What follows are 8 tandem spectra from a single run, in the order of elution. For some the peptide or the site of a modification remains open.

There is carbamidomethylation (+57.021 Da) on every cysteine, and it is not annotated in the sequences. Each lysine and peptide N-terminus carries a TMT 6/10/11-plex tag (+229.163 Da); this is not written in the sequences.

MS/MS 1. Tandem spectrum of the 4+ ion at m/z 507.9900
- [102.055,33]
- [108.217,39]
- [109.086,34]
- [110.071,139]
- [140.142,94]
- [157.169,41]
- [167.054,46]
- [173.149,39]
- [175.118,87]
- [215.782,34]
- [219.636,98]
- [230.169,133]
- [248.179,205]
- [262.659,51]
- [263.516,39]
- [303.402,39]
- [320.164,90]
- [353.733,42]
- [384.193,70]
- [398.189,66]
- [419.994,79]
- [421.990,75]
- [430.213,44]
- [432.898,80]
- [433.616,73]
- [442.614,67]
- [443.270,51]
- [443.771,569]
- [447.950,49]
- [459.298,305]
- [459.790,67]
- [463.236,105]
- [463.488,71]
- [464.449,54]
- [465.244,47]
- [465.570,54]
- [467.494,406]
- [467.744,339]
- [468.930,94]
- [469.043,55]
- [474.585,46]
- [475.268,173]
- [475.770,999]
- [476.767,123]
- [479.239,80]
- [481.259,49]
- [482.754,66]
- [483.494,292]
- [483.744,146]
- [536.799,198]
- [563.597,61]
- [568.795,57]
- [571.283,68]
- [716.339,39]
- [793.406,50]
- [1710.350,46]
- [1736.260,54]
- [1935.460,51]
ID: unassigned
Neutral mass: 2027.931 Da

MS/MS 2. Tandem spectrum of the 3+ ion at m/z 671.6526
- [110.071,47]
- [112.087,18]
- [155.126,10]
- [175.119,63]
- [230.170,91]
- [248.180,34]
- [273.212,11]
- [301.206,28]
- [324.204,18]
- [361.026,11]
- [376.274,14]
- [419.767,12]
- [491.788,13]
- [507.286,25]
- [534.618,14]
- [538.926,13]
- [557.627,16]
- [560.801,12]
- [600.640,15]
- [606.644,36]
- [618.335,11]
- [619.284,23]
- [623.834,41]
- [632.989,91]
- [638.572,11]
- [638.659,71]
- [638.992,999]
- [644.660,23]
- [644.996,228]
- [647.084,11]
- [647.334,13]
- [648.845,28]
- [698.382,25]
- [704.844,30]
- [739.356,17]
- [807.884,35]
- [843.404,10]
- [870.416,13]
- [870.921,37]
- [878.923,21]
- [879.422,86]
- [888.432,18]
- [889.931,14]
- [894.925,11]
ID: AHS(ph)CQGSKPMSER
Confidence in the match: likely, 80%
Other contenders: none found
Neutral mass: 2011.936 Da
Peak assignments: 638.992 is p-H3PO4 3+, 230.170 is intact tag, 175.119 is y1, 110.071 is immonium H, 870.921 is b12-H3PO4 2+, 807.884 is y12-H3PO4 2+, 704.844 is y10 2+, 648.845 is b8-H3PO4 2+, 301.206 is b1, 507.286 is b3-H3PO4, 619.284 is y5, 112.087 is immonium R-NH3, 739.356 is y11-H3PO4 2+, 560.801 is y8 2+, 273.212 is a1

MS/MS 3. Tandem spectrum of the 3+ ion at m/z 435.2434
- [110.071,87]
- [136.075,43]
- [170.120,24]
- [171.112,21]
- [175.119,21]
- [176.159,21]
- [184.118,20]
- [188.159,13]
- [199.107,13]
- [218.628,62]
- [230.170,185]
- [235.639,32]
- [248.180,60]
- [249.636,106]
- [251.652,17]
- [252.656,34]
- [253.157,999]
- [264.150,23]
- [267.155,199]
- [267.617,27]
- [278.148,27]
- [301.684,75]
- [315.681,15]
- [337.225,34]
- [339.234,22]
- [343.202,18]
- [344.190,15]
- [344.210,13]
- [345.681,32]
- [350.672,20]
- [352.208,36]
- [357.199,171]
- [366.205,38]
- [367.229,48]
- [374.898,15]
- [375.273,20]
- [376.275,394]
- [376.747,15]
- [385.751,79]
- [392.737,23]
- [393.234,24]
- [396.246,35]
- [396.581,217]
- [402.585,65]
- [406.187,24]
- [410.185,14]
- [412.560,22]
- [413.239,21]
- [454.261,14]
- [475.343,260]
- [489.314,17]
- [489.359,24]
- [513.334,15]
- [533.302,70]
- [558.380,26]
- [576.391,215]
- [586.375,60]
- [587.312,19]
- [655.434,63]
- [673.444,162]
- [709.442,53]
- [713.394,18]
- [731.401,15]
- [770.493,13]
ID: HS(ph)PPTVK
Confidence in the match: very likely, 95%
Other contenders: none found
Molecular formula: C50[13C]8H97N12[15N]2O17P
Mass error: -1.5 ppm
Neutral mass: 1302.708 Da
Stretches of unproven order: none
Peak assignments: 376.275 is y1, 475.343 is y2, 576.391 is y3, 267.155 is b3-H3PO4 2+, 230.170 is intact tag, 673.444 is y4, 110.071 is immonium H, 385.751 is y5 2+, 533.302 is b3-H3PO4, 402.585 is p-H3PO4 3+, 655.434 is y4-H2O, 218.628 is b2-H3PO4 2+, 367.229 is b1, 366.205 is b5-H3PO4 2+, 337.225 is y4 2+, 267.617 is b2 2+, 558.380 is y3-H2O, 406.187 is b5-H2O 2+, 339.234 is a1, 171.112 is int. PT-CO, 184.118 is b1 2+, 731.401 is b5-H3PO4, 315.681 is b4-H3PO4 2+, 376.747 is y5-H2O 2+, 199.107 is int. PT, 770.493 is y5

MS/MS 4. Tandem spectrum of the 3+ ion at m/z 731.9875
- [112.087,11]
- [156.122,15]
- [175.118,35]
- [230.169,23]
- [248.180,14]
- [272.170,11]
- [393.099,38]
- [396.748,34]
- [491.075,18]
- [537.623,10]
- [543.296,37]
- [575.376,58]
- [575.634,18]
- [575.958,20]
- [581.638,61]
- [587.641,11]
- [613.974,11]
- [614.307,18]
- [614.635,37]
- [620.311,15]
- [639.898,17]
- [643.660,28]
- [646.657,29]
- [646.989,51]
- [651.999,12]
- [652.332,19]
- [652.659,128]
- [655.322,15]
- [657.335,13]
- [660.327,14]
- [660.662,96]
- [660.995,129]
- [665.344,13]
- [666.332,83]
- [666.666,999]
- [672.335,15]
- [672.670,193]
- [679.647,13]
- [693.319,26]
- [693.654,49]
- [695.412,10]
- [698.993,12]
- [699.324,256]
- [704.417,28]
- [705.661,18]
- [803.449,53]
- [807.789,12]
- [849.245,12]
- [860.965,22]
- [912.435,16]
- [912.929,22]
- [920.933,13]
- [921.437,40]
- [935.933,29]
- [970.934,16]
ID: unassigned
Neutral mass: 2192.941 Da

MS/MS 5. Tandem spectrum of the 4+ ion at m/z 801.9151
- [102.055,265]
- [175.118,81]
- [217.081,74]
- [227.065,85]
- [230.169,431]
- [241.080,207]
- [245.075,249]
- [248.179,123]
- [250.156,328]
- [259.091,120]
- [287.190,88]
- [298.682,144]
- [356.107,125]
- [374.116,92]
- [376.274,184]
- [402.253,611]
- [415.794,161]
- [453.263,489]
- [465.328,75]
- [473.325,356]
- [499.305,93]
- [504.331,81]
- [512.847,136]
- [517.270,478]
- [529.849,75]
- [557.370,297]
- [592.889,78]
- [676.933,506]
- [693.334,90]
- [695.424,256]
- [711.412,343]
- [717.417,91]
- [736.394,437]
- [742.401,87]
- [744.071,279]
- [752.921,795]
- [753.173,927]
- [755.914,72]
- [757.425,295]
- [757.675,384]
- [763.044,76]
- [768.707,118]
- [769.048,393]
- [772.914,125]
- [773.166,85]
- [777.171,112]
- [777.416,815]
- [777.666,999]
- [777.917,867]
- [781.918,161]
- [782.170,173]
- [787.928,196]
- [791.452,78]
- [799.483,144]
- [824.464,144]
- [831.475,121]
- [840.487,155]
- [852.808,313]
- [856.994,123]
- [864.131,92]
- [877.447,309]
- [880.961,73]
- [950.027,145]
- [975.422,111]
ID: GPS(ph)PAPVRENAPPPPVKPPPS(ph)PASSR
Confidence in the match: toss-up, 45%
Other contenders: none found
Neutral mass: 3203.631 Da
Peak assignments: 777.666 is p-H3PO4 4+ 13C, 777.917 is p-H3PO4 4+ 13C2, 777.416 is p-H3PO4 4+, 453.263 is b3-H3PO4, 517.270 is y5, 230.169 is intact tag, 877.447 is y9-H3PO4, 744.071 is b17 3+, 102.055 is immonium E, 975.422 is y9, 693.334 is b11 2+, 287.190 is b1, 175.118 is y1

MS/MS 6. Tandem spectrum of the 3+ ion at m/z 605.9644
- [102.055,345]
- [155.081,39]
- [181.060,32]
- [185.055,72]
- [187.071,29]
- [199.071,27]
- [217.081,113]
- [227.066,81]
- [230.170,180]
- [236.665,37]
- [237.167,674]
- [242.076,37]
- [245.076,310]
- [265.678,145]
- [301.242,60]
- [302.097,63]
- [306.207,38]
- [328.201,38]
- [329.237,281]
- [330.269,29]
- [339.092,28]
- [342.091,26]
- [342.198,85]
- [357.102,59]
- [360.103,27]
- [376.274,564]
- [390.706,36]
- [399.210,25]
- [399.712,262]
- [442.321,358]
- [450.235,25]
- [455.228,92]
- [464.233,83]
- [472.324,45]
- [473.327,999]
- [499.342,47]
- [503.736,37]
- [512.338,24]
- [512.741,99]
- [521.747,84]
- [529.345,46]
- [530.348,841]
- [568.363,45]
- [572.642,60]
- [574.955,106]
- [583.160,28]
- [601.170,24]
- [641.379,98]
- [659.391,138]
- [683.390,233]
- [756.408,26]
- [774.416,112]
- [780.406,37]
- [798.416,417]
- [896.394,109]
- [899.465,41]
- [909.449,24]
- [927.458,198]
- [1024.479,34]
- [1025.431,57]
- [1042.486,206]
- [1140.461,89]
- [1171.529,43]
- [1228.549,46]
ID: no peptide assigned
Neutral mass: 1814.871 Da

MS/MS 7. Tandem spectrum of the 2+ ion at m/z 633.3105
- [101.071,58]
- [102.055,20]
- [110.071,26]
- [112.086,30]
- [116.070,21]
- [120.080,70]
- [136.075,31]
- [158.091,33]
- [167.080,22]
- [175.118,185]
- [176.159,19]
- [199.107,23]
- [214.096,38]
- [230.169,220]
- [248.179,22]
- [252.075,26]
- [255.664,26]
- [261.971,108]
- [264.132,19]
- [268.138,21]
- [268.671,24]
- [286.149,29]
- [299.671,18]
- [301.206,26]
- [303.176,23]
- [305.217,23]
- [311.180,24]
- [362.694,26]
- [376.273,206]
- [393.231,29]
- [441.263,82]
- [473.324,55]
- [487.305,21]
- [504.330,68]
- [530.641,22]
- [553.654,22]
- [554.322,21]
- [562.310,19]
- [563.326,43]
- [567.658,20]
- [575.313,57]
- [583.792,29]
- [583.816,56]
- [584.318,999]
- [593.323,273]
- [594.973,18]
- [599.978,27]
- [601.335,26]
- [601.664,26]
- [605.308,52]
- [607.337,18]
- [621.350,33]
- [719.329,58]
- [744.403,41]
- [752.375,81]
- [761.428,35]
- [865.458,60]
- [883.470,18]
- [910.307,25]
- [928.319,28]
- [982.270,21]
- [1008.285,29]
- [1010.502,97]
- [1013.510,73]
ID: YET(ph)FLQR
Confidence in the match: likely, 80%
Other contenders: none found
Neutral mass: 1264.606 Da
Peak assignments: 584.318 is p-H3PO4 2+, 230.169 is intact tag, 175.118 is y1, 752.375 is b4-H3PO4, 120.080 is immonium F, 865.458 is b5-H3PO4, 101.071 is immonium Q, 605.308 is b3-H3PO4, 563.326 is y4, 158.091 is y1-NH3, 136.075 is immonium Y, 112.086 is immonium R-NH3, 286.149 is y2-NH3, 393.231 is b1, 303.176 is y2, 102.055 is immonium E

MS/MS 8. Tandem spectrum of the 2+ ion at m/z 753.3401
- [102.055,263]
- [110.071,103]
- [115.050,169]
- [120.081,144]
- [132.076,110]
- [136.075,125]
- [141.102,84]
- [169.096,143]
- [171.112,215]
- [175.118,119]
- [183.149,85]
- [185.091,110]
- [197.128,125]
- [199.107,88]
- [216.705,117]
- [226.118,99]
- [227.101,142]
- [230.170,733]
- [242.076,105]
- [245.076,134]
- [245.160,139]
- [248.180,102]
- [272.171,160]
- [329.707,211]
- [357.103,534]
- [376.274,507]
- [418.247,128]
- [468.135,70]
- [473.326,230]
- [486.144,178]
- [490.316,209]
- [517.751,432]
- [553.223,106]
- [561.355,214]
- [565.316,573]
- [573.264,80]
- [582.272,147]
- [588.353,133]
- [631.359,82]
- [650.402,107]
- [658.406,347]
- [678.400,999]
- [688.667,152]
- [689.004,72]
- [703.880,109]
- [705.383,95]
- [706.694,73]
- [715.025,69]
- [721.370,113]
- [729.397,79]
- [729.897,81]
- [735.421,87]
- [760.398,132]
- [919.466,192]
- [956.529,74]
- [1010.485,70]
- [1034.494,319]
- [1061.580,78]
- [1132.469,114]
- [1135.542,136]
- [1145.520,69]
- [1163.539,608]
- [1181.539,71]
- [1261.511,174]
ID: unknown
Neutral mass: 1504.666 Da

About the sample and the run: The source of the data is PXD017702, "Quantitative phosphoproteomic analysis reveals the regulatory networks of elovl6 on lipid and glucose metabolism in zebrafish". Sample species: Danio rerio. Experimental condition: material: liver; extract: IMAC phosphopeptide enrichment; tmt mix: wild type and elovl6 knockout livers. The digesting enzyme was trypsin. Fragmentation was carried out by HCD, with Q Exactive Plus as the instrument.